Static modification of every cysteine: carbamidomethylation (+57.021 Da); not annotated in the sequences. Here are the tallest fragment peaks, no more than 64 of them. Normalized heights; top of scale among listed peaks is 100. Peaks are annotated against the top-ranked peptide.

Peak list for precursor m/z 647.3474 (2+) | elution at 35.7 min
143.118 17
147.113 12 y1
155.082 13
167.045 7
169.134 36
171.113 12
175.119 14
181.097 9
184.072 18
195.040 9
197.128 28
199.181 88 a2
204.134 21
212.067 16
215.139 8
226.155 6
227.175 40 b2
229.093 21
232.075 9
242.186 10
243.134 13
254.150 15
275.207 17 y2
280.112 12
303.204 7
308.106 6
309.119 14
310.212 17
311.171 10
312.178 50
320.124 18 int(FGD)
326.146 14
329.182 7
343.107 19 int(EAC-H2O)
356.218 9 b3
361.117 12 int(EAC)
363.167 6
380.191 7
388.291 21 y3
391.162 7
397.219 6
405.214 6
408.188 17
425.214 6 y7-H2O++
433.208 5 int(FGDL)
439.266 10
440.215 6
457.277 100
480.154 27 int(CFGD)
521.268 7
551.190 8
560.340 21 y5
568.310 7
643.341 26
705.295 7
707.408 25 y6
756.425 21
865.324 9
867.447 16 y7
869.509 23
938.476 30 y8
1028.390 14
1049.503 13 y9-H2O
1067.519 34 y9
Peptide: LLEACFGDLKK, probability 99%
Mods: only the fixed ones
Calculated monoisotopic mass: 1292.6799 Da
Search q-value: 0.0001
Protein match: Malate dehydrogenase (MMYC01_200579, A0A175WGL9)
Protein's organism: Madurella mycetomatis

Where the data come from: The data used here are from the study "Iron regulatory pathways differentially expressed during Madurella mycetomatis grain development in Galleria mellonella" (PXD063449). The analysed material came from Madurella mycetomatis. Experimental condition: strain: MM55; material: mycelia; treatment: iron limitation; time: 7 days; medium: iron-deplete yeast nitrogen base with glucose and glutamine, pH 6.5; extract: SDS lysate, FASP tryptic digest. Proteins were proteolysed with trypsin. Setup: Q Exactive, HCD.